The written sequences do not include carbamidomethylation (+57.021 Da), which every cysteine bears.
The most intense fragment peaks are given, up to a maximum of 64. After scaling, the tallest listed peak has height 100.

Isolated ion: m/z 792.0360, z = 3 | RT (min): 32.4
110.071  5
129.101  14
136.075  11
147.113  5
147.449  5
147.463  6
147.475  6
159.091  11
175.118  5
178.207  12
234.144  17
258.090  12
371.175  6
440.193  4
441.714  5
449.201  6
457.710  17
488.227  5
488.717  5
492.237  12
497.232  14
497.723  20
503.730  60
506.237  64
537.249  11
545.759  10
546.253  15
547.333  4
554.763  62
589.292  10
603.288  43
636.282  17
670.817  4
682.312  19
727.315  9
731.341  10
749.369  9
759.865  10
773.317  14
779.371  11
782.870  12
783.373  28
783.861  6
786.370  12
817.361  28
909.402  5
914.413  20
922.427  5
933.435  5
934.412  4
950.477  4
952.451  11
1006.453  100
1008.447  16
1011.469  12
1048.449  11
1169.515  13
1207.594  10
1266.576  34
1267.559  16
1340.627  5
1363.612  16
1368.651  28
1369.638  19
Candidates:
  SSGNWREPPPPYPCIETGDSK	0.90
Elemental formula: C103H152N28O35S; Precursor error: +7.0 ppm; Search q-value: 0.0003; Observed mass: 2373.086 Da; Peptide ends: one end was not made by the enzyme; Order not shown by the fragments: S1-E7, E16-D19
Marked peaks: 129.101 -> y1-H2O; 136.075 -> Y immonium; 147.113 -> y1; 159.091 -> W immonium; 234.144 -> y2; 258.090 -> int(PC); 371.175 -> int(PCI); 449.201 -> b8-NH3(2+); 457.710 -> b8(2+); 497.232 -> b9-H2O(2+); 497.723 -> b9-NH3(2+); 503.730 -> y9(2+); 506.237 -> b9(2+); 545.759 -> b10-H2O(2+); 546.253 -> b10-NH3(2+); 554.763 -> b10(2+); 603.288 -> b11(2+); 636.282 -> y6; 682.312 -> y12(2+); 749.369 -> y7; 779.371 -> y14(2+); 817.361 -> b7; 909.402 -> y8; 914.413 -> b8; 1006.453 -> y9; 1011.469 -> b9; 1169.515 -> y10; 1266.576 -> y11; 1267.559 -> y11 M+1; 1340.627 -> a12; 1363.612 -> y12; 1368.651 -> b12; 1369.638 -> b12 M+1

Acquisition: Conditions of this sample: run type: standard; material: synthetic tryptic peptide pool. Fragmentation by HCD; spectra measured on Orbitrap Fusion ETD. Sample: chemically synthesised peptides.